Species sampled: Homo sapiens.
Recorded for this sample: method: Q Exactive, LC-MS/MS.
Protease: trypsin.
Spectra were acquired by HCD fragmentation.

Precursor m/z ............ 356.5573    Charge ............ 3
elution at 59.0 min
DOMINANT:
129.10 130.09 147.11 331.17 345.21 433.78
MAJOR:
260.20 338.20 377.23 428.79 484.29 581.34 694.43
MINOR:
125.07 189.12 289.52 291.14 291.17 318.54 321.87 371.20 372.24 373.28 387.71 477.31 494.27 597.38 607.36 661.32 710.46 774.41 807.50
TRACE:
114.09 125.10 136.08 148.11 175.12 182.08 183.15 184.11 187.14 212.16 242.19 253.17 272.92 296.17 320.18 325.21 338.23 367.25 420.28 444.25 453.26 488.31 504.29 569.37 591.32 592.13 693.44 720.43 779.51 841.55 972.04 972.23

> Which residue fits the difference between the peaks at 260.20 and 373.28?
The distance between the peaks is 113.08, which fits the residue mass of leucine or isoleucine (L/I), 113.08.

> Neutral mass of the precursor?
Evaluating 3 × (m/z − 1.00728) gives 1066.650 Da.

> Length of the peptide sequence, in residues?
9 amino acid residues.

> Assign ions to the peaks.
147.11  y1
260.20  y2
373.28  y3
187.14  y3^2
488.31  y4
372.24  y6^2
428.79  y7^2
477.31  y8^2
318.54  y8^3
129.10  y1-18
130.09  y1-17
242.19  y2-18
569.37  y5-18
184.11  a2
367.25  internal-PIR
371.20  internal-RVD
484.29  internal-IRVD
581.34  internal-PIRVD
694.43  internal-PIRVDL

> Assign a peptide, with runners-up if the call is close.
NPIRVDLLK
Confidence: 0.99